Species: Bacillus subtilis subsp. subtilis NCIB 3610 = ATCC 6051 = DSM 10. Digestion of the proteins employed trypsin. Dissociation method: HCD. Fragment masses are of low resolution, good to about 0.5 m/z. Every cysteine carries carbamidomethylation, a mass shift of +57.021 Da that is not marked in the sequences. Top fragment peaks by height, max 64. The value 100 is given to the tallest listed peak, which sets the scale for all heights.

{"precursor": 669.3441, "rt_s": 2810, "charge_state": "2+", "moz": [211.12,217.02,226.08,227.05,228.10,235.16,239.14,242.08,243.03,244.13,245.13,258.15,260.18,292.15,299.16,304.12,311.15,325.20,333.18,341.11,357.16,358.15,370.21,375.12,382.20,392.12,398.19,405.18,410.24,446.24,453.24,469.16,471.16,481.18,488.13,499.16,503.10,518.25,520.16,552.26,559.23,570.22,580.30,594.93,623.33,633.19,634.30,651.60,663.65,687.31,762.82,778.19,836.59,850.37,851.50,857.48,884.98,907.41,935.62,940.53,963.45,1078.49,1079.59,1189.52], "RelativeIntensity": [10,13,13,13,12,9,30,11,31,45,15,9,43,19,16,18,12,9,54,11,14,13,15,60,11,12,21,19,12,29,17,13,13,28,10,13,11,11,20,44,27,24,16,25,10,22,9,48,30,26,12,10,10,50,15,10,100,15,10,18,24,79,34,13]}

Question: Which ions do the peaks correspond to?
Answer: b2-18 (242.08) | b2-17 (243.03) | b2 (260.18) | y3 (333.18) | b3-18 (357.16) | b3 (375.12) | y4 (446.24) | b4-17 (471.16) | b4 (488.13) | y5 (559.23) | b5-18 (633.19) | b5-18 M+1 (634.30) | y6 (687.31) | y7 (850.37) | y7 M+1 (851.50) | y8 (963.45) | y9 (1078.49) | y9 M+1 (1079.59) | y10-17 (1189.52)

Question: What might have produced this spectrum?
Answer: {"MQDLYQLIGEK": 0.99}

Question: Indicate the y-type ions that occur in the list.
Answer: y3, y4, y5, y6, y7, y8 and y9.

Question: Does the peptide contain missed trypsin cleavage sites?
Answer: No, none.